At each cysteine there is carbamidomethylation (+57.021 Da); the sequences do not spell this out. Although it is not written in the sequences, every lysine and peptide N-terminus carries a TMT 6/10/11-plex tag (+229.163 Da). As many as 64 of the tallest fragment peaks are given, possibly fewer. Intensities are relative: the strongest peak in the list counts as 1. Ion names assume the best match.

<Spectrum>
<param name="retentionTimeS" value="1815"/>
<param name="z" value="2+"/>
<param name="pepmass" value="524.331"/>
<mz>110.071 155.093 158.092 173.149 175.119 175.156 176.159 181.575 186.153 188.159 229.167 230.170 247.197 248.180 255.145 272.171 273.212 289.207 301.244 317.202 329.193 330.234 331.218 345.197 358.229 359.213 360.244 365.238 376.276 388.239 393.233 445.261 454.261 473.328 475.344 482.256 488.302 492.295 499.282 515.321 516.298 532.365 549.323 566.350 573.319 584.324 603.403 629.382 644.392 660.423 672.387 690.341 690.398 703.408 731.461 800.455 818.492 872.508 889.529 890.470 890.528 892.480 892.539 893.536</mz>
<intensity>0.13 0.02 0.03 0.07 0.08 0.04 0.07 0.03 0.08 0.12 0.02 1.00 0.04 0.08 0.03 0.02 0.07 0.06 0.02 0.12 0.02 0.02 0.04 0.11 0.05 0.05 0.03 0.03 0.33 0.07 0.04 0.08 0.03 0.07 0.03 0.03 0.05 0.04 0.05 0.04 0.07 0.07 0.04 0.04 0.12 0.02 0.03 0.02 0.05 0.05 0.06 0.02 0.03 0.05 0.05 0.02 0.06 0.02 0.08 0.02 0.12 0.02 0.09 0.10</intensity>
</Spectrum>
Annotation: y1 +K 376.276 | y2 +V 475.344 | y3 +G 532.365 | y4 +A 603.403 | y5 +G 660.423 | y6 +A 731.461 | b1 +S 317.202 | b2 +A 388.239 | b3 +G 445.261 | b4 +A 516.298 | b5 +G 573.319 | b6 +V 672.387 | a1 289.207 | a2 360.244 | a4 488.302 | a6 644.392 | p-18(2+) 515.321 | cleaved tag 230.170
Best candidate: SAGAGVK [almost certain, 99%]
Molecular formula: C40[13C]8H84N10[15N]2O13 | Theoretical neutral mass: 1046.6490 Da | Intensity explained: 50% | Bond coverage: 6 of 6 | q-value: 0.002

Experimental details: The sample was taken from Mus musculus. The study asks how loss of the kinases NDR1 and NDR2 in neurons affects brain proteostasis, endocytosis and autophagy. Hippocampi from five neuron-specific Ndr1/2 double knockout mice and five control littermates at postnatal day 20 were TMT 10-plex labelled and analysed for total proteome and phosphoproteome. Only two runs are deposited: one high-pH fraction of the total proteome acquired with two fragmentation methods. Sample conditions: strain: C57BL/6J background; material: hippocampus; time: postnatal day 20; extract: total proteome (phospho-enrichment flow-through), high-pH reversed-phase fraction; tmt mix: 5 control and 5 Ndr1/2 double knockout hippocampi; fraction: high-pH fraction 4. The digestion used trypsin. These are HCD spectra acquired on Orbitrap Eclipse.